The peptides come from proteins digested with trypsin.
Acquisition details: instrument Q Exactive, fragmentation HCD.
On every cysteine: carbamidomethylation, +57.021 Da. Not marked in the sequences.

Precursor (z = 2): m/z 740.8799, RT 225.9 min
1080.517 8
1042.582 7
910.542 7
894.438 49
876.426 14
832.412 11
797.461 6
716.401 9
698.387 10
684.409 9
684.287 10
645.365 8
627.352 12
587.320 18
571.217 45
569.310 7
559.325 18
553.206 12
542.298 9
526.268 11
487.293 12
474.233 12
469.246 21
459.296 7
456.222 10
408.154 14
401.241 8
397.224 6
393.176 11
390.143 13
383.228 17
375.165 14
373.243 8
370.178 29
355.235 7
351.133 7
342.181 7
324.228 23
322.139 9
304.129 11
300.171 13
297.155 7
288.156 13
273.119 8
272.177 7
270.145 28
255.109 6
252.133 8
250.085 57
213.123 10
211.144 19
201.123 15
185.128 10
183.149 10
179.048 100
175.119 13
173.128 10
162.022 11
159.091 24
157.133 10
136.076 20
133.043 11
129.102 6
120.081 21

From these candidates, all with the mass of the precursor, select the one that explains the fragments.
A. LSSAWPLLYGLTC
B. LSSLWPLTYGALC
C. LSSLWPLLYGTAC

It is C, LSSLWPLLYGTAC. Matching b and y ions: 4 for A, 8 for B and 13 for C.

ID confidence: confident, 99%
Explained peaks:
- imm(C(cam)), 133.043
- imm(Y), 136.076
- imm(W), 159.091
- a2, 173.128
- y1, 179.048
- internal PL-CO, 183.149
- b2, 201.123
- internal PL, 211.144
- y2, 250.085
- b3-H2O, 270.145
- internal LW-CO, 272.177
- b3, 288.156
- internal LW, 300.171
- internal YGT-H2O, 304.129
- internal YGT, 322.139
- internal PLL, 324.228
- y3, 351.133
- a4, 373.243
- b4-H2O, 383.228
- y4-H2O, 390.143
- internal YGTA, 393.176
- internal LWP, 397.224
- b4, 401.241
- y4, 408.154
- internal SSLW, 474.233
- internal PLLY, 487.293
- y5-H2O, 553.206
- a5, 559.325
- b5-H2O, 569.310
- y5, 571.217
- b5, 587.320
- b7, 797.461
- y8-H2O, 876.426
- y8, 894.438
- b8, 910.542
- y9, 1080.517